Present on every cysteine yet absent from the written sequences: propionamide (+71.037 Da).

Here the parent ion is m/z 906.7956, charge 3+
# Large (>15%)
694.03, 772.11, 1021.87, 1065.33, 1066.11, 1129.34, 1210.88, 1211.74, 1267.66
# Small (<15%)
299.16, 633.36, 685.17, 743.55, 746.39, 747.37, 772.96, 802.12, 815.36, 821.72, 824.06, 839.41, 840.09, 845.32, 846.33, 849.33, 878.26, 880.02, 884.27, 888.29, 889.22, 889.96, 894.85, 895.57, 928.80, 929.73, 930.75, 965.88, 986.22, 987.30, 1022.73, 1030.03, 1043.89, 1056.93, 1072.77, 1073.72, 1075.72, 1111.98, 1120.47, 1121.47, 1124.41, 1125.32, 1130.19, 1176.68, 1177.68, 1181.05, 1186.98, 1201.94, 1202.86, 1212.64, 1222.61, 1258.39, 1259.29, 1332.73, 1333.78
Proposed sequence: GQIYQSADTLVGVGKEYYINTAATR
Match confidence: 99%
Competing matches: none
Modified residues: none
Formula: C120H188N32O40
Calculated mass: 2717.3661 Da
Mass error: -0.4 ppm
Share of listed intensity explained: 54%
Bond coverage: 14 of 24
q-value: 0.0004
Residues whose order the peaks leave open: G1-I3, G14-E16, N20-R25
Ion assignments:
299.16,b3
633.36,y6
694.03,y12(2+)
743.55,y13(2+)
746.39,y7
747.37,y7 13C
772.11,y14(2+)
821.72,y15(2+)
824.06,b16(2+)
878.26,y16(2+)
928.80,y17(2+)
986.22,y18(2+)
1021.87,y19(2+)
1065.33,y20(2+)
1072.77,y9
1120.47,y21-H2O(2+) or y21-NH3(2+)
1129.34,y21(2+)
1176.68,b11
1177.68,b11 13C
1210.88,y22(2+)
1332.73,b13
1333.78,b13 13C

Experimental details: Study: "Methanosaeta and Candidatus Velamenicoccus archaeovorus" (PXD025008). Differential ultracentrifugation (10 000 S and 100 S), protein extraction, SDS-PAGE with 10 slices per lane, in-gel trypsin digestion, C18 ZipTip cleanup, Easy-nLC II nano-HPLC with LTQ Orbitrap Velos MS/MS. Experimental condition: run type: fraction series; organism: Methanosaeta and Candidatus Velamenicoccus archaeovorus (enrichment culture); material: cells; medium: methanogenic medium with limonene as carbon source; fraction: gel slice 01. Digestion protease: trypsin. The mass spectrometer used was LTQ Orbitrap Velos, with CID as the fragmentation method. Fragment masses are of low resolution, good to about 0.5 m/z.